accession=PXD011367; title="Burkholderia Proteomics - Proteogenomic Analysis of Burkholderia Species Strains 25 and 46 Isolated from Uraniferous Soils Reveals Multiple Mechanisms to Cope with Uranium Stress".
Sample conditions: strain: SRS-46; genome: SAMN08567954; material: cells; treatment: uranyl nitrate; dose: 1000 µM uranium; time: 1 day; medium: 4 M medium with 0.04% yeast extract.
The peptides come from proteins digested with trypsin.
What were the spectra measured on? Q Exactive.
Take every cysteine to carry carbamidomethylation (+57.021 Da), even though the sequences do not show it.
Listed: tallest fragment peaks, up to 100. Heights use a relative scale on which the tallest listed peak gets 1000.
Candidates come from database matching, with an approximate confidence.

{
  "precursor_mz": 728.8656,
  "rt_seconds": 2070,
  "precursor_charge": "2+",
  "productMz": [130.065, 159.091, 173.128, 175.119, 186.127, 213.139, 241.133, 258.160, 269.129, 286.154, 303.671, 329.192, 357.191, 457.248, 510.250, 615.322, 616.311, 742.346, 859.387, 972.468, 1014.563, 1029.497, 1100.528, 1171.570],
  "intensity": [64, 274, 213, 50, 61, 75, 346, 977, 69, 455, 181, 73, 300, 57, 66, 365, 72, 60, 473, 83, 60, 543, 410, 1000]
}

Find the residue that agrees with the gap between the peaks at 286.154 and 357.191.
Peak-to-peak difference 71.037; matches alanine (A), residue mass 71.037.

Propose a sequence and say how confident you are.
WVAAGIEDGTQGPR
How sure: 0.99

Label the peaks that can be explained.
- 175.119: y1
- 329.192: y3
- 457.248: y4
- 615.322: y6
- 859.387: y8
- 972.468: y9
- 1029.497: y10
- 1100.528: y11
- 1171.570: y12
- 286.154: b2
- 357.191: b3
- 258.160: a2
- 159.091: immonium W